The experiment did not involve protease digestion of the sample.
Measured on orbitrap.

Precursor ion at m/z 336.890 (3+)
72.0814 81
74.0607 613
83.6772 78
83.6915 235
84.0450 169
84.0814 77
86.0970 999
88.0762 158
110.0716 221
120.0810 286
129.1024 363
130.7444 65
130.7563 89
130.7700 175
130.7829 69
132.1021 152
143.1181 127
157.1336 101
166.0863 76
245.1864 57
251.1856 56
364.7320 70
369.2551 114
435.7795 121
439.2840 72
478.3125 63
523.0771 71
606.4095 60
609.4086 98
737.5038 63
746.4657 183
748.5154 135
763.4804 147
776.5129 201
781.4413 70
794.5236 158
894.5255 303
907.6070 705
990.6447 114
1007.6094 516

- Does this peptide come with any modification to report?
  No, none.

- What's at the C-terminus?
  Leucine or isoleucine, i.e. L/I.

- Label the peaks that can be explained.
  132.1021 y1, 245.1864 y2, 609.4086 y5, 737.5038 y6, 369.2551 y6(2+), 907.6070 y8, 439.2840 b8(2+), 746.4657 b7-H2O, 74.0607 a1, 478.3125 int(VKHL), 72.0814 imm V, 84.0814 imm K-NH3, 86.0970 imm L/I, 110.0716 imm H

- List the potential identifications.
  TGLKVKHLL
Estimated confidence: 0.99
Alternatives: nothing close

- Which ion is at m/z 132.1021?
  The peak at m/z 132.1021 is the ion y1, which here means the last residue (L), charge 1+.

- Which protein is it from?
  Tyrosine-protein phosphatase non-receptor type 14 (PTPN14, Q15678), residues 1054 to 1062.